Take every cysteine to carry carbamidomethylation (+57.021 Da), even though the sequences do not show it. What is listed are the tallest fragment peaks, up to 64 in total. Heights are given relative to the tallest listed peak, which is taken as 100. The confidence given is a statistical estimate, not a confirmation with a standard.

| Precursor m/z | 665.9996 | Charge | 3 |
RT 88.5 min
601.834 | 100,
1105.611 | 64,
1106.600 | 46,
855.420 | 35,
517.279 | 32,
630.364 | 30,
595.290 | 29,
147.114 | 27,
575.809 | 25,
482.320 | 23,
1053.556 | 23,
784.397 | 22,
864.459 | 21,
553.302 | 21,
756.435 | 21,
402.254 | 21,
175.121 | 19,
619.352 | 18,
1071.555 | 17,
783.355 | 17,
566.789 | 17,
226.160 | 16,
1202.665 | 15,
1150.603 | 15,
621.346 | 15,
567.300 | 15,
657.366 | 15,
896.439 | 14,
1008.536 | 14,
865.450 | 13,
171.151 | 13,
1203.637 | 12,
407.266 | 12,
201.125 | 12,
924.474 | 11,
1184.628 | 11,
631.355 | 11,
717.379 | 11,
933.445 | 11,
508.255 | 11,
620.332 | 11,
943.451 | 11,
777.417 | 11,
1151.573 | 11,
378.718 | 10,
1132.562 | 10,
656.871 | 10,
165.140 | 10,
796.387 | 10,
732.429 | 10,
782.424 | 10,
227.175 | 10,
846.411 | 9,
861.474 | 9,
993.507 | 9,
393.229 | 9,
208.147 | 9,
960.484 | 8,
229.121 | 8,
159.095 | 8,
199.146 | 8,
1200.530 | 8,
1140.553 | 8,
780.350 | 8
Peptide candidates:
#1 ADTEVVCAPPTAYIDFAR, 90%
Mods: only the fixed ones; Theoretical neutral mass: 1994.9408 Da; Mass error: +18.1 ppm; Matched intensity: 23%; From protein: Triosephosphate isomerase (TPI1, P60174); Protein's organism: Homo sapiens; Precursor neutral mass: 1994.977 Da; Termini: one end was not made by the enzyme; Order not fixed by the main ion series: A1-A8, P10-T11, F16-A17
Annotation: 175.121 is y1+, 393.229 is y3+, 508.255 is y4+, 621.346 is y5+, 784.397 is y6+, 855.420 is y7+, 1053.556 is y9+, 1150.603 is y10+, 575.809 is y10++, 1132.562 is y10-H2O+, 566.789 is y10-H2O++, 567.300 is y10-NH3++, 1203.637 is y11-H2O+, 846.411 is y15-NH3++, 896.439 is y16-H2O++

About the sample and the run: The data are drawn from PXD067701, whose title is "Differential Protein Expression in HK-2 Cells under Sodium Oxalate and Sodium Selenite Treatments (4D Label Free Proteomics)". Sampled organism(s): Homo sapiens. Urea lysis, FASP trypsin digestion; nanoLC (EASY nLC 1200, 30 cm C18, 150 min gradient) on Q Exactive HF-X, data-dependent acquisition, HCD top 60. Conditions of this sample: strain: HK-2; material: cells. The peptides come from proteins digested with trypsin. Dissociation method: HCD.